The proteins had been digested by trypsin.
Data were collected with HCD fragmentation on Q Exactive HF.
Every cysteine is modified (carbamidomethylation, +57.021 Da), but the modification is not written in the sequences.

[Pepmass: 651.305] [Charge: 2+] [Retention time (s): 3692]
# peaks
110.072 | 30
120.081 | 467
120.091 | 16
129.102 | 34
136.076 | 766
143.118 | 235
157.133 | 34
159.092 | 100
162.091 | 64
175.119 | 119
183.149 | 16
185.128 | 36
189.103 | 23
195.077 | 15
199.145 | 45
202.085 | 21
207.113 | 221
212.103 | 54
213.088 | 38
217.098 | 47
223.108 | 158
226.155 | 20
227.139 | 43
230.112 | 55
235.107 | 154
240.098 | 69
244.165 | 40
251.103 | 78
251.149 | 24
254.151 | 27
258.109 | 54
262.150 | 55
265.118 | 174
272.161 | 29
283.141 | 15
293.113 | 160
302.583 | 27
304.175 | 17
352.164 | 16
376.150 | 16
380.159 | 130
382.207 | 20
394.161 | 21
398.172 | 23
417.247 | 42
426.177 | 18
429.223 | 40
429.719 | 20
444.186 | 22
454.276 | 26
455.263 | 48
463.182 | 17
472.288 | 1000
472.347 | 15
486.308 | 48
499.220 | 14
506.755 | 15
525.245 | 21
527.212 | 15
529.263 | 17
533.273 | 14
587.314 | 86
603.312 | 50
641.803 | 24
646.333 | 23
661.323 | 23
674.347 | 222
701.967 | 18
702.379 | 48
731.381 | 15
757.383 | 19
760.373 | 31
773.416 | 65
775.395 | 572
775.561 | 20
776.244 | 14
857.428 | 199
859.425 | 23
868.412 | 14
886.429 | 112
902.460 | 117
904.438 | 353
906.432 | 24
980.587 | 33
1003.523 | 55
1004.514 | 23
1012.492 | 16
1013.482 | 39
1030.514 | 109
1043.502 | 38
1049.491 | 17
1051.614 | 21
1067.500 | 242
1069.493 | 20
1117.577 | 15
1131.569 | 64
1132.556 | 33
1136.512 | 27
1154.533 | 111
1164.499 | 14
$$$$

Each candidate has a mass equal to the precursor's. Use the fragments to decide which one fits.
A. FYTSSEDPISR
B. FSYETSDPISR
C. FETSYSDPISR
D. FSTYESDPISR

Candidate B, FSYETSDPISR. b and y ions that find a matching peak: 6 for A, 12 for B, 6 for C and 9 for D.

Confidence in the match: 0.99
Fragment assignments:
y1	175.119
y2	262.150
y4	472.288
y5	587.314
y6	674.347
y7	775.395
y8	904.438
y9	1067.500
y10	1154.533
b2	235.107
b3	398.172
b4	527.212
y4-18	454.276
y4-17	455.263
y7-18	757.383
y8-18	886.429
y9-18	1049.491
y9-18^2+	525.245
y10-18	1136.512
b2-18	217.098
b3-18	380.159
a2	207.113
a4	499.220
internal DP	213.088
internal SY-28	223.108
internal SY	251.103
internal YE-28	265.118
internal YE	293.113
internal YET-18	376.150
internal YET	394.161
immonium F	120.081
immonium Y	136.076